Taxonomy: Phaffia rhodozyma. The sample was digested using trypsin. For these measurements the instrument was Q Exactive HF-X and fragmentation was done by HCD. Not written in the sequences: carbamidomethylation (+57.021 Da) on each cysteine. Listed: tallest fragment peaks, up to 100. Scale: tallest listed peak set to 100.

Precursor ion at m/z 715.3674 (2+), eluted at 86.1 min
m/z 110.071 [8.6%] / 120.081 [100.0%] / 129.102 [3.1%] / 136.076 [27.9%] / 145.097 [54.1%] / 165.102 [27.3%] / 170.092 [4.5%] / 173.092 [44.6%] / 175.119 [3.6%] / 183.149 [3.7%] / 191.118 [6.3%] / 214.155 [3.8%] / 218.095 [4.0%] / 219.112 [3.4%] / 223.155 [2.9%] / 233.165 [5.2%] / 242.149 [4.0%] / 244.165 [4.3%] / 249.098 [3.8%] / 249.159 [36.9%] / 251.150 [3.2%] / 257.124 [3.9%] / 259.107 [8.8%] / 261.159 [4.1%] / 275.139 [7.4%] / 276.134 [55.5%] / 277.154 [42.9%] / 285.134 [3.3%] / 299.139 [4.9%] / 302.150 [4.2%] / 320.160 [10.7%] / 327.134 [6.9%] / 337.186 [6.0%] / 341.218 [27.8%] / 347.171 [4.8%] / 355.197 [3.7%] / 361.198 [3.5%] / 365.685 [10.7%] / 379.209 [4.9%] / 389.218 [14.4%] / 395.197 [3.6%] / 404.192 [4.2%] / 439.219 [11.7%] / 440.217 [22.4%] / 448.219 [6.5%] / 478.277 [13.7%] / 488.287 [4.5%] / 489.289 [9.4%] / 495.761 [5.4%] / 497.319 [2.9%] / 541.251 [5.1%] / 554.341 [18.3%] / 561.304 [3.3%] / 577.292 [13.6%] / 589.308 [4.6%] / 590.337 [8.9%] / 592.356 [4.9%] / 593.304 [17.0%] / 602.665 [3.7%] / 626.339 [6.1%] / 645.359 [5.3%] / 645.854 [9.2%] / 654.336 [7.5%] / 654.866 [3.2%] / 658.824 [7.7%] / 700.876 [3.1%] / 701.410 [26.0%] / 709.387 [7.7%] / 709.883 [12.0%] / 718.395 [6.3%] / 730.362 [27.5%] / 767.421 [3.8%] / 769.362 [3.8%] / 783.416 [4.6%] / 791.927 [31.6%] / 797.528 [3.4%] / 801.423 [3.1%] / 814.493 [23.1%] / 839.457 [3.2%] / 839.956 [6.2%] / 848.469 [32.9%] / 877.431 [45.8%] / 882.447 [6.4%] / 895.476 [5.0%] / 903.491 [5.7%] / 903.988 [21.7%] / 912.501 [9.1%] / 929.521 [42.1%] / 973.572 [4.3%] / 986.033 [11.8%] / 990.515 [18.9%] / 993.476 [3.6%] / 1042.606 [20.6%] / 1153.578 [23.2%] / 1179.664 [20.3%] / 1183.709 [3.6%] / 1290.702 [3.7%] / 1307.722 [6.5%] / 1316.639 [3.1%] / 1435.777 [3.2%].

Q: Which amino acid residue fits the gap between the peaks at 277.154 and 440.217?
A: Observed difference: 163.063. Matching residue: tyrosine (Y). Residue mass: 163.063.

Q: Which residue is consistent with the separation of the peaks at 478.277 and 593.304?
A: The step is 115.027; aspartate (D) has residue mass 115.027 and matches it.

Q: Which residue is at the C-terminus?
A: Arginine, i.e. R.

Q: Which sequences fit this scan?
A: IYYIFHDVFGR (99%)

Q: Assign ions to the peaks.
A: immonium H (110.071) | immonium F (120.081) | immonium Y (136.076) | y1 (175.119) | a2 (249.159) | b2 (277.154) | y3-H2O (361.198) | y6²⁺ (365.685) | y3 (379.209) | y7²⁺ (439.219) | b3 (440.217) | y4 (478.277) | y8²⁺ (495.761) | y9²⁺ (577.292) | y5 (593.304) | y10²⁺ (658.824) | y6 (730.362) | y7 (877.431) | y8 (990.515) | y9 (1153.578) | y10 (1316.639)
Further peaks fit a co-eluting peptide: TAFQLFQQHIDIFGRPPK [z=3] - b2 (173.092) | y2 (244.165) | b3 (320.160) | y3 (341.218) | b4 (448.219) | y4 (497.319) | y5 (554.341) | b5 (561.304) | y6 (701.410) | y7 (814.493) | y8 (929.521) | y9 (1042.606) | y10 (1179.664) | y11 (1307.722) | y12 (1435.777)